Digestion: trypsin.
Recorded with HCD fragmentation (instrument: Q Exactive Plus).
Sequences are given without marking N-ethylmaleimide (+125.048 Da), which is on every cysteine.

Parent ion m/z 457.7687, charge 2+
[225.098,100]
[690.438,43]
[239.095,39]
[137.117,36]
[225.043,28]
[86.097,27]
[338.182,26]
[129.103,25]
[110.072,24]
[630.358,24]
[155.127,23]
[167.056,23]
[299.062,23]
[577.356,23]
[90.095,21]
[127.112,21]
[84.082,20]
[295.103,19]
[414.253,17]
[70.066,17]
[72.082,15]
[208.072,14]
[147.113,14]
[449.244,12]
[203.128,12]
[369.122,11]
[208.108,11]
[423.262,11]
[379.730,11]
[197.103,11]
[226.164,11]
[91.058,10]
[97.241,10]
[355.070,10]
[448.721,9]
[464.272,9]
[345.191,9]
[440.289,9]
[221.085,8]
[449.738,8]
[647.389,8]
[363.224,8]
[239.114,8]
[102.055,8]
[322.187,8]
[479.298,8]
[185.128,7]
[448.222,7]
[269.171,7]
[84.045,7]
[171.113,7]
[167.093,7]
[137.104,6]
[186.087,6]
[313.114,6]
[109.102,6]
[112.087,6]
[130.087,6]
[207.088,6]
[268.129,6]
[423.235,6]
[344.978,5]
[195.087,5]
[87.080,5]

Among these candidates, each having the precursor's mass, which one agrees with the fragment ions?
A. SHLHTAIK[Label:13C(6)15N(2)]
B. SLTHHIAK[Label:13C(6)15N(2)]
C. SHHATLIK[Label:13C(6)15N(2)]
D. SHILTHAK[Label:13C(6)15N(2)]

D, sequence SHILTHAK[Label:13C(6)15N(2)].

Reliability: 99%
Annotation:
mz,ion
86.097,Imm-L/I
110.072,Imm-H
137.117,y1-H2O
155.127,y1
197.103,a2
207.088,b2-H2O
225.098,b2
226.164,y2
338.182,b3
345.191,b6++
363.224,y3
414.253,y7++
423.235,internal LTHA
464.272,y4
577.356,y5
690.438,y6